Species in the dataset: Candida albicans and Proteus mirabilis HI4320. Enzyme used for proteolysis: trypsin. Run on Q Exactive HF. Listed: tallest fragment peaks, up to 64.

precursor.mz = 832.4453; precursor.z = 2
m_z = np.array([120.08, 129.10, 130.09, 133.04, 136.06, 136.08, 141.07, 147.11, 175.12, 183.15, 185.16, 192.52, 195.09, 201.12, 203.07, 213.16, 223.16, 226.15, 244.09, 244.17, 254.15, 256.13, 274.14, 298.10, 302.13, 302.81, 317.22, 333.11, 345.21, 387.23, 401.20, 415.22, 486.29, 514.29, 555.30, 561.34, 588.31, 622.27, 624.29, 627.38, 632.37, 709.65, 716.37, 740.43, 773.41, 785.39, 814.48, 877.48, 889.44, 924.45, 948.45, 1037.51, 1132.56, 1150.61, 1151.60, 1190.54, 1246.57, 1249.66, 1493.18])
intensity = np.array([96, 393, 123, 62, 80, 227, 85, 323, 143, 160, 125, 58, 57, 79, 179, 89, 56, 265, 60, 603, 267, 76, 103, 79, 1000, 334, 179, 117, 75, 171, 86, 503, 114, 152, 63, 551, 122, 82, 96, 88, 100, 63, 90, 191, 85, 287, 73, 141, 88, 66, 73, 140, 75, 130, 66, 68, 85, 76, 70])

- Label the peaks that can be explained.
  129.10 -> y1-H2O, 130.09 -> y1-NH3, 133.04 -> C(cam) immonium, 147.11 -> y1, 185.16 -> internal-VI-CO, 195.09 -> internal-HG, 203.07 -> b2, 213.16 -> internal-VI, 226.15 -> y2-H2O, 244.17 -> y2, 274.14 -> a3, 298.10 -> internal-C[Carbamidomethyl]H, 302.13 -> b3, 345.21 -> y3, 415.22 -> b4, 514.29 -> b5, 627.38 -> b6, 740.43 -> y8, 877.48 -> y9, 924.45 -> b8, 1037.51 -> y10, 1150.61 -> y11, 1249.66 -> y12

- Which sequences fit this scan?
  1) SDVIVLC[Carbamidomethyl]HGGPIATPK	0.99

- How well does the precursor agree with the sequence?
  The calculated value is m/z 832.4454, and the resulting error is -0.2 ppm.

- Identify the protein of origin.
  TIM-barrel domain-containing protein (PMI0151, B4EU89, Proteus mirabilis), residues 218 to 233.

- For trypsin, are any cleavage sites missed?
  The peptide contains none.

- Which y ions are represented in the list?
  y1, y2, y3, y8, y9, y10, y11 and y12.